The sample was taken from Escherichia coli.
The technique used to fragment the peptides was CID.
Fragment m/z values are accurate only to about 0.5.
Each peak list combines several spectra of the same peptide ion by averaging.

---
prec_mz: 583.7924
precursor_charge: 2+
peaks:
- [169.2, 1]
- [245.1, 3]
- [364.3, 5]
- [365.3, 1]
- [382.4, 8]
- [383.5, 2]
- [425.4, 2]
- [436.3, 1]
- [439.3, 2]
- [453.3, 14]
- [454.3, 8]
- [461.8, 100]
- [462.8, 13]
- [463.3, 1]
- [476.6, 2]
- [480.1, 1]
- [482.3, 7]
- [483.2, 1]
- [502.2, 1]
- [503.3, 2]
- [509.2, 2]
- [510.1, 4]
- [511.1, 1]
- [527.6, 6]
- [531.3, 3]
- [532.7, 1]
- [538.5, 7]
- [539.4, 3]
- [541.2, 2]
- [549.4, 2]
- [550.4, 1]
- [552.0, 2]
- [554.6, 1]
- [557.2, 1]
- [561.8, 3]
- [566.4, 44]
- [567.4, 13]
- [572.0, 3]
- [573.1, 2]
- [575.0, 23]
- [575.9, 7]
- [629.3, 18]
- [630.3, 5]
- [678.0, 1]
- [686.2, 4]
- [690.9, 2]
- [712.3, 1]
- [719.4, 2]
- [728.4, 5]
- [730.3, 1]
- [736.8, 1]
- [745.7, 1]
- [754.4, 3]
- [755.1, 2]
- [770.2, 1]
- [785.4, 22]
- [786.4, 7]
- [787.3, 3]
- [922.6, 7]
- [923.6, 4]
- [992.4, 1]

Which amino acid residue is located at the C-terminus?
That is arginine (R).

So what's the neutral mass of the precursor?
The m/z less the proton mass (1.00728), all multiplied by 2, is 1165.570 Da.

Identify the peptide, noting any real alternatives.
* LMHGVFGYSR (99%)

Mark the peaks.
482.3 → y4
629.3 → y5
728.4 → y6
785.4 → y7
922.6 → y8
461.8 → y8(2+)
382.4 → b3
538.5 → b5
364.3 → b3-H2O
575.0 → precursor-H2O(2+)
365.3 → b3-H2O iso1
383.5 → b3 iso1
483.2 → y4 iso1
539.4 → b5 iso1
630.3 → y5 iso1
786.4 → y7 iso1
923.6 → y8 iso1

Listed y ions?
y4, y5, y6, y7 and y8.